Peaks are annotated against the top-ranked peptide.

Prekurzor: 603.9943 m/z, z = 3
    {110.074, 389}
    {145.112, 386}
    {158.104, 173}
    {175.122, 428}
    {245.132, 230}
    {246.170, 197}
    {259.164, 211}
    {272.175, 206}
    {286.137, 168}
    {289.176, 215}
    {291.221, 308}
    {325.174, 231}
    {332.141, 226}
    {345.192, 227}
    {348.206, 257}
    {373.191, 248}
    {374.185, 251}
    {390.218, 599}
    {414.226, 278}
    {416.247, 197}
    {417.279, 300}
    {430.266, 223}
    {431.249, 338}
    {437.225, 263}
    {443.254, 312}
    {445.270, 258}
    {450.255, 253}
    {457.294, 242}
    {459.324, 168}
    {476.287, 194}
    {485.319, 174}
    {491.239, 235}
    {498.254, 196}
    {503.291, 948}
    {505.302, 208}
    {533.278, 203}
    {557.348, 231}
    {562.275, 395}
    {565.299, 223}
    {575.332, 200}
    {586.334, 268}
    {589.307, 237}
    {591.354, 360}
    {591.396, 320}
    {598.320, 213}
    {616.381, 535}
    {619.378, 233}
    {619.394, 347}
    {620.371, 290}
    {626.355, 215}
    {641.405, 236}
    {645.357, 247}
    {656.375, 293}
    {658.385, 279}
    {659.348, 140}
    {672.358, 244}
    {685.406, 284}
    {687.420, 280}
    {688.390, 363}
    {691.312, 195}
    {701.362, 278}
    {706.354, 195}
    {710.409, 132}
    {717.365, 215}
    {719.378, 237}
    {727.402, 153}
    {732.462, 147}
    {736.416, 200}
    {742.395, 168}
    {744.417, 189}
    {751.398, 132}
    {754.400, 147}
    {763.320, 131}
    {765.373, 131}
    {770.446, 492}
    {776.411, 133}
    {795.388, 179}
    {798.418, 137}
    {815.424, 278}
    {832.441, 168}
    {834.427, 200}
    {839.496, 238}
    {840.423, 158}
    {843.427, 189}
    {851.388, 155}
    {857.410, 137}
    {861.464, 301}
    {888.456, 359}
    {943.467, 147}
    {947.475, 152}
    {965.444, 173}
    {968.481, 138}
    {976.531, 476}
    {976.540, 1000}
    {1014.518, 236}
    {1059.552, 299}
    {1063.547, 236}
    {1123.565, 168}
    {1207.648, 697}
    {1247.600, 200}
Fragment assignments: {"y(1)": 175.122, "y(5)": 503.291, "y(6)": 616.381, "y(7)": 687.420, "b(3)": 619.378, "b(4)": 732.462, "b(6)": 976.540, "b(7)": 1123.565, "y(8)-CH4SO": 770.446, "y(10)-CH4SO": 1014.518, "b(9)-H2O++": 645.357, "a(3)": 591.396, "parent-NH3+++": 598.320}
ID: [+144.1021]-K[+144.1021]AMLEDM[+15.9949]AILTGGR
Confidence: 0.98
Share of listed intensity explained: 20%
Bond coverage: 7 of 13
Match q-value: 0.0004
Source protein: Chaperonin GroEL (groEL, B5EN19)
Organism: Acidithiobacillus ferrooxidans

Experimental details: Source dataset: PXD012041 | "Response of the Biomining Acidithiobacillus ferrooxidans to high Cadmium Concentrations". Species sampled: Acidithiobacillus ferrooxidans ATCC 53993. Recorded for this sample: strain: ATCC 53993; material: cells; itraq mix: control (114), adapted to 100 mM CdSO4 (115), 60 min shock in 75 mM CdSO4 (116). Protease used: trypsin. Instrument of acquisition: TripleTOF 5600.